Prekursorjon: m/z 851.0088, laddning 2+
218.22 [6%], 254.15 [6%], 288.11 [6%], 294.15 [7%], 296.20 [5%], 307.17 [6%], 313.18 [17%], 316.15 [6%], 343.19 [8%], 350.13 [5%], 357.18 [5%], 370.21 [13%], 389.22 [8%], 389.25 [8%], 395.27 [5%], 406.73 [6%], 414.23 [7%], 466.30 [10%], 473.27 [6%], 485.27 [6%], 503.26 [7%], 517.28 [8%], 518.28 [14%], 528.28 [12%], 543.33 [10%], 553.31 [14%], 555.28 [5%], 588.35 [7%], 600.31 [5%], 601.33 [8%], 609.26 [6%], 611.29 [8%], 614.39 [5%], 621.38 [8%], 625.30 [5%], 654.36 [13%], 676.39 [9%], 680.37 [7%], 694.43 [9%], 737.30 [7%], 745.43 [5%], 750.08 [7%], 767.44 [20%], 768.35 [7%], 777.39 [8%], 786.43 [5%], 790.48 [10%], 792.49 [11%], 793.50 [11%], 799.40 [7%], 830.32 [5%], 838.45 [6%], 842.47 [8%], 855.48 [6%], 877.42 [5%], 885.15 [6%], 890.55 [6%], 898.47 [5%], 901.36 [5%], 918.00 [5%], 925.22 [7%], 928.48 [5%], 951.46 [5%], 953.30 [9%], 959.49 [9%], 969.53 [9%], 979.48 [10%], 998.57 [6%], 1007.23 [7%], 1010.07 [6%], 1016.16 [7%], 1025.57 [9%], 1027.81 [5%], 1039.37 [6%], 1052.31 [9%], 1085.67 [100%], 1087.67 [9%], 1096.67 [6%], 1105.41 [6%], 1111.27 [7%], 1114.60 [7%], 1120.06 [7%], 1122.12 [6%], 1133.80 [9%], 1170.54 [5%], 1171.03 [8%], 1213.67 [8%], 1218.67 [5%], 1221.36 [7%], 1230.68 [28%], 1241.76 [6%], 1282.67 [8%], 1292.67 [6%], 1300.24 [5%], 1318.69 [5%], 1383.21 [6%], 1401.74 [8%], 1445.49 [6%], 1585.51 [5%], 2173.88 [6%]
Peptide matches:
#1 AQLFGVPVVVALNVFK	less likely
Observed mass: 1700.003 Da
Peak identities: y7 790.48, y10 1085.67, y10^2 543.33, y12 1241.76, y12^2 621.38, b3 313.18, b5 517.28

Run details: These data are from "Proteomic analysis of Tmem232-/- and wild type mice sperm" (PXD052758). Organism: Mus musculus. Experimental condition: material: sperm from caudal epididymis; time: 8 weeks old; multiplexed genotypes: Tmem232 knockout and wild type. The digest was prepared with trypsin. The spectra were recorded on timsTOF Pro. The peak lists were processed by MaxQuant, which moves fragments of known charge to their 1+ m/z.